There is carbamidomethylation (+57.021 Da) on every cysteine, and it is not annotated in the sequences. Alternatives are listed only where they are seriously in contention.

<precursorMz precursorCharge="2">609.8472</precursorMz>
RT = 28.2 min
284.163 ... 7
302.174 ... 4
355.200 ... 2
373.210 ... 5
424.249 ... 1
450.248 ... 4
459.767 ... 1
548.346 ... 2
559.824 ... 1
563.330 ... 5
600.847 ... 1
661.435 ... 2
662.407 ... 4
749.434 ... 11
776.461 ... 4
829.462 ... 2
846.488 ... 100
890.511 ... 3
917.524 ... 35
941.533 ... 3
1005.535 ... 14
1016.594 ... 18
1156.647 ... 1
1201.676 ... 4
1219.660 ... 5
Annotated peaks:
y3 450.248
y4 563.330
y5 662.407
y6 749.434
y7 846.488
y8 917.524
y9 1016.594
b3 302.174
b4 373.210
y7-NH3 829.462
b3-H2O 284.163
b4-H2O 355.200
precursor-H2O^2+ 600.847
Proposed peptides:
* TTVAPSVLFQR, 0.99
Calculated mass: 1217.6768 Da
Matched intensity: 83%
Bond coverage: 7 of 10
Order not fixed by the main ion series: F9-R11

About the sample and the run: The sample was sourced from Phytophthora nicotianae. The sample: material: zoospore flagella membrane fraction; time: zoospore stage; medium: V8 liquid medium, then 2% water agar for 7 days, zoospores released in water; extract: membrane-enriched (Mem-PER), SDS-PAGE gel band in-gel tryptic digest. Protein cleavage by trypsin. The data come from timsTOF Pro.